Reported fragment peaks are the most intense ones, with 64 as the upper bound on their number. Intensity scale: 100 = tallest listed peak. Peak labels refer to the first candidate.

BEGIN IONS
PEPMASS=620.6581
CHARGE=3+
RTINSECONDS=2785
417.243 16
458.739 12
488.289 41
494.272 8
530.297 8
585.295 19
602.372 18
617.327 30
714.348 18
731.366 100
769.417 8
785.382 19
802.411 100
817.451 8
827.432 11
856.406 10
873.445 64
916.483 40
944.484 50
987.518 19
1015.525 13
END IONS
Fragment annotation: 417.243 y3 +LER, 488.289 y4 +A, 731.366 y6 +NE, 802.411 y7 +A, 873.445 y8 +A, 944.484 y9 +A, 1015.525 y10 +A, 530.297 b5, 617.327 b6 +S, 916.483 b9 +DIA, 987.518 b10 +A, 785.382 y7-NH3, 856.406 y8-NH3, 714.348 b7-H2O, 827.432 b8-H2O
Call: FPTLASDIAAAANEALER
Certainty: secure, 99%
Modifications: none; Elemental formula: C81H130N22O28; Mass error: +5.4 ppm; Matched intensity: 88%; Precursor neutral mass: 1858.952 Da; Residues whose order the peaks leave open: F1-A5, D7-I8, N13-E14, L16-R18

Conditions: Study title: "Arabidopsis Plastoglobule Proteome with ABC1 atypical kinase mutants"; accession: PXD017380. Species sampled: Arabidopsis thaliana. Conditions of this sample: strain: Col-0; time: 2.5 weeks growth; medium: soil, 16 hour photoperiod. Proteins were proteolysed with trypsin. Instrument = Q Exactive.